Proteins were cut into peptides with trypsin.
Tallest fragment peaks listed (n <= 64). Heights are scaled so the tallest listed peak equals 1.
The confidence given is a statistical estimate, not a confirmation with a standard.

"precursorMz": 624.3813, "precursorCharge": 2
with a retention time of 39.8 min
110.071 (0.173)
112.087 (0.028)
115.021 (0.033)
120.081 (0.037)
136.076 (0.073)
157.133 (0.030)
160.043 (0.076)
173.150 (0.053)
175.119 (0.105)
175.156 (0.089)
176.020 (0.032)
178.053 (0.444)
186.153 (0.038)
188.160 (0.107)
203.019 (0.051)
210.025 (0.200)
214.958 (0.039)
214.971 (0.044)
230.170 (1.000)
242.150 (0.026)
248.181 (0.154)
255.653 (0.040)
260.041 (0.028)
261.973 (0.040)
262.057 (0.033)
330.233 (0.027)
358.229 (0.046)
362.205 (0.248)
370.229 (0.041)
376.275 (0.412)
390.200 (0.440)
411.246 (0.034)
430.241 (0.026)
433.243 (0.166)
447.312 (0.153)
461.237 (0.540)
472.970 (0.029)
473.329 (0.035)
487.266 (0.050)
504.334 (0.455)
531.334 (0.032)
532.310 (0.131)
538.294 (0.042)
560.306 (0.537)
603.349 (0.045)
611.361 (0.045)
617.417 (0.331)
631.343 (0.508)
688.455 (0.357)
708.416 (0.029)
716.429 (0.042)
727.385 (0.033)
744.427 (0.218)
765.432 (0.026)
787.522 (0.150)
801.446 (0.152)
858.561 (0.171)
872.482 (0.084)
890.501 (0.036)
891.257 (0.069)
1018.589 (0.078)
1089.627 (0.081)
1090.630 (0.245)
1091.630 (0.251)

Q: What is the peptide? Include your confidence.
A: [TMT6plex]-C[Carbamidomethyl]AVALGAK[TMT6plex], probability 0.99

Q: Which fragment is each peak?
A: 230.170: whole tag, 461.237: b2, 560.306: b3, 631.343: b4, 504.334: y3, 390.200: b1, 376.275: y1, 688.455: y5, 617.417: y4, 362.205: a1, 744.427: b5, 858.561: y7, 433.243: a2, 447.312: y2, 801.446: b6, 787.522: y6, 532.310: a3, 872.482: b7, 603.349: a4, 716.429: a5, 242.150: internal-AVA